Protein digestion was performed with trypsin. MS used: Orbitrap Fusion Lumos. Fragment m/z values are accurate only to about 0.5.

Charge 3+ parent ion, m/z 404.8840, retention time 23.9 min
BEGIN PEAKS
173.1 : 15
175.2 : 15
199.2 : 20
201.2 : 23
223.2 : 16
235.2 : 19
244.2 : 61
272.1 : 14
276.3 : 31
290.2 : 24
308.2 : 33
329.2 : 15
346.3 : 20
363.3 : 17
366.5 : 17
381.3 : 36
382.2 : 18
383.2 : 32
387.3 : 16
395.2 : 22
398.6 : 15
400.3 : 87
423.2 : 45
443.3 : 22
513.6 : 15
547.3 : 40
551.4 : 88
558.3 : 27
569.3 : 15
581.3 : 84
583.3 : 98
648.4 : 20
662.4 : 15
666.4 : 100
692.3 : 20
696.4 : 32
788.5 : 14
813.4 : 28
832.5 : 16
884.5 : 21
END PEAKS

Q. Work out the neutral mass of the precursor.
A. 1211.630 Da, where the mass equals 3 times (m/z − 1.00728).

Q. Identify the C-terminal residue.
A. Lysine, written K.

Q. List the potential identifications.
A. KAEAFDGLHPK [99%]

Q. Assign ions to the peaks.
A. 244.2 -> y2 | 381.3 -> y3 | 551.4 -> y5 | 276.3 -> y5++ | 666.4 -> y6 | 813.4 -> y7 | 272.1 -> y7+++ | 884.5 -> y8 | 329.2 -> b3 | 400.3 -> b4 | 547.3 -> b5 | 662.4 -> b6 | 832.5 -> b8 | 363.3 -> y3-H2O | 648.4 -> y6-H2O | 383.2 -> b4-NH3

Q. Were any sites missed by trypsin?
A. missed=1; after K1.

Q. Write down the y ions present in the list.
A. y2, y3, y5, y6, y7 and y8.